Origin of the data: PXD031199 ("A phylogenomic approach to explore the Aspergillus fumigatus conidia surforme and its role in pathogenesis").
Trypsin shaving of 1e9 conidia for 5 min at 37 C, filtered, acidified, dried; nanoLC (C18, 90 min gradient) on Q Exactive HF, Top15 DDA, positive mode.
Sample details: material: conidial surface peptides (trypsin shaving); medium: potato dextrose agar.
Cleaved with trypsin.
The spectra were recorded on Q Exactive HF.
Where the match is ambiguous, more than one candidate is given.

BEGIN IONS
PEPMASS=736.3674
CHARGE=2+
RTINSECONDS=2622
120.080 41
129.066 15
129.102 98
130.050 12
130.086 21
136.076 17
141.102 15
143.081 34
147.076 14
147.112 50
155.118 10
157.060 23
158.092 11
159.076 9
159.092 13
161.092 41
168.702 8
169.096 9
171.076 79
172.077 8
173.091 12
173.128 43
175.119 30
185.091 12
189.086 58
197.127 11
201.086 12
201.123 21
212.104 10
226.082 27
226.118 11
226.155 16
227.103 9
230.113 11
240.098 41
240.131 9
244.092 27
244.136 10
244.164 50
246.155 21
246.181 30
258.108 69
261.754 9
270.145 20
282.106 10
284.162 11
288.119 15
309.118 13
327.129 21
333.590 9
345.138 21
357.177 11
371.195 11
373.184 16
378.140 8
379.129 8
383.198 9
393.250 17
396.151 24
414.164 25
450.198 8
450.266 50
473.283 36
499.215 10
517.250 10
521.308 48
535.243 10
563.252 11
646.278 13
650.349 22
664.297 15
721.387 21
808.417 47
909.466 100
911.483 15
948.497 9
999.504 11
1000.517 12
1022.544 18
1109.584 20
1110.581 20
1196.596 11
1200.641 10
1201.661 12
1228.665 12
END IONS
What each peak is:
120.080,imm(F)
129.066,internal-AG
129.102,y1-H2O+
130.086,y1-NH3+
147.112,y1+
159.076,internal-SA
161.092,a2+
171.076,b2-H2O+
172.077,b2-H2O+ isotope
173.091,internal-AE-CO
173.128,internal-SI-CO
189.086,b2+
201.086,internal-AE
201.123,internal-SI
246.181,y2+
258.108,b3-H2O+
288.119,internal-SAE
345.138,b4-H2O+
393.250,y3+
450.266,y4+
521.308,y5+
650.349,y6+
721.387,y7+
808.417,y8+
909.466,y9+
1022.544,y10+
1109.584,y11+
1110.581,y11+ isotope
1196.596,y12+
Suggested sequence: STSSSITSAEAGFVK (confidence 0.99)
Molecular formula: C62H102N16O25 | Calculated mass: 1470.7202 Da | Precursor error: +0.0 ppm | Backbone bonds with an ion: 13 of 14 | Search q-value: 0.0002 | Precursor neutral mass: 1470.720 Da